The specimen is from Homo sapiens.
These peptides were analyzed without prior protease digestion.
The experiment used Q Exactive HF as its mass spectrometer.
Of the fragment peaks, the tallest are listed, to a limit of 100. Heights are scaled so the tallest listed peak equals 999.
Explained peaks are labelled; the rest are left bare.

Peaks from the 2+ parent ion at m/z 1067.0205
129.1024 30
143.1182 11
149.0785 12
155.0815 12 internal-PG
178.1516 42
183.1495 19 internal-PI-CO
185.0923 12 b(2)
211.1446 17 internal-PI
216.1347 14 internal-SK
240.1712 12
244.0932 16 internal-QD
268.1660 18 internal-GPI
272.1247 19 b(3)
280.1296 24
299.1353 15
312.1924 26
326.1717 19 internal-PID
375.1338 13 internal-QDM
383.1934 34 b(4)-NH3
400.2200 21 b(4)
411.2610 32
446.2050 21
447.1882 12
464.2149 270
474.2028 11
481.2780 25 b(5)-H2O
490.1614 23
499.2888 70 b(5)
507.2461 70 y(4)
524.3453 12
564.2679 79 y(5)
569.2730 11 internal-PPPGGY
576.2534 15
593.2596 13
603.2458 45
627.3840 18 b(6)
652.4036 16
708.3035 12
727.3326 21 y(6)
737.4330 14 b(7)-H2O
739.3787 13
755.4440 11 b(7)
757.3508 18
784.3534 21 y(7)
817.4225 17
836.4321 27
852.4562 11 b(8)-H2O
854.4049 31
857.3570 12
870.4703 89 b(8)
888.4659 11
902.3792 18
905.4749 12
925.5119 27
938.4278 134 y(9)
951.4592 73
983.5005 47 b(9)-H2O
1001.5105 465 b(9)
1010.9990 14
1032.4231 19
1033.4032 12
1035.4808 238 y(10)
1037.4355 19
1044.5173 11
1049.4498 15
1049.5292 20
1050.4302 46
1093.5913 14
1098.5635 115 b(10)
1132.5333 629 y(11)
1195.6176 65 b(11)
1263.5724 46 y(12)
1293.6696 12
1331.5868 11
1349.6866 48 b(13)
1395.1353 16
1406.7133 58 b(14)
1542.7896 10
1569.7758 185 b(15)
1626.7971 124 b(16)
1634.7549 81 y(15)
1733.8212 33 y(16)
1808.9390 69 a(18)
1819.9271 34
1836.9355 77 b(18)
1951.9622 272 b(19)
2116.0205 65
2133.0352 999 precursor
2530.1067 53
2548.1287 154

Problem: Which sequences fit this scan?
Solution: [+42.0106]-AASKVKQDMPPPGGYGPIDY
Posterior probability: 99%